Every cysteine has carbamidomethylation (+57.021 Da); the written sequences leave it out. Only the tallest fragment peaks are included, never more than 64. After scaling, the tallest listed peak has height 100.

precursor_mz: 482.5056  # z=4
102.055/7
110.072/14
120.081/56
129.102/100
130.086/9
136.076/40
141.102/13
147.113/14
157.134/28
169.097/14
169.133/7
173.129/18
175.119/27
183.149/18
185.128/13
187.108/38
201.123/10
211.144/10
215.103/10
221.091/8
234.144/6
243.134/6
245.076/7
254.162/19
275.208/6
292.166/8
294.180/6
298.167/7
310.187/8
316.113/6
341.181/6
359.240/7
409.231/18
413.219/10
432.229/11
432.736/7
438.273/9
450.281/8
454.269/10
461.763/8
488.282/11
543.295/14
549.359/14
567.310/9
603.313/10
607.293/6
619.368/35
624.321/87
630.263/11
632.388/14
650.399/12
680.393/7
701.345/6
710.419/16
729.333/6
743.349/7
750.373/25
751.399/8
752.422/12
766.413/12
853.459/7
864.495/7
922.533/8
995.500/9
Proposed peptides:
  IPPAFCGVYGLKPTHNR, probability 99%
Modified residues: only the fixed ones
Monoisotopic mass: 1925.9934 Da
Bonds covered: 9 of 16
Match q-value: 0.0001
Protein: N-acylethanolamine amidohydrolase (NCU00905, Q7SCV1)
Residues: 302-318
Measured neutral mass: 1925.993 Da
Order not shown by the fragments: I1-P2, P3-F5, C6-G7, G10-L11, P13-T14, H15-N16
Fragment ions: 175.119 [y1+]; 624.321 [y5+]; 752.422 [y6+]; 922.533 [y8+]; 461.763 [y8++]; 543.295 [y9++]; 701.345 [y12++]; 211.144 [b2+]; 743.349 [b7+]; 751.399 [b14++]; 607.293 [y5-NH3+]; 183.149 [a2+]; 413.219 [PPAF internal]; 110.072 [H immonium]; 120.081 [F immonium]; 136.076 [Y immonium]

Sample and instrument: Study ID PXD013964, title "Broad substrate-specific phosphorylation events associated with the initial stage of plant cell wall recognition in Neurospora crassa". Sample origin: Neurospora crassa. The sample: strain: FGSC 2489; genotype: wild type; medium: Vogel's salts, pre-grown on 2% sucrose; treatment: glucomannodextrins; dose: 2 mM; time: 2 minute. Protease used: trypsin. Note that the instrument was Q Exactive.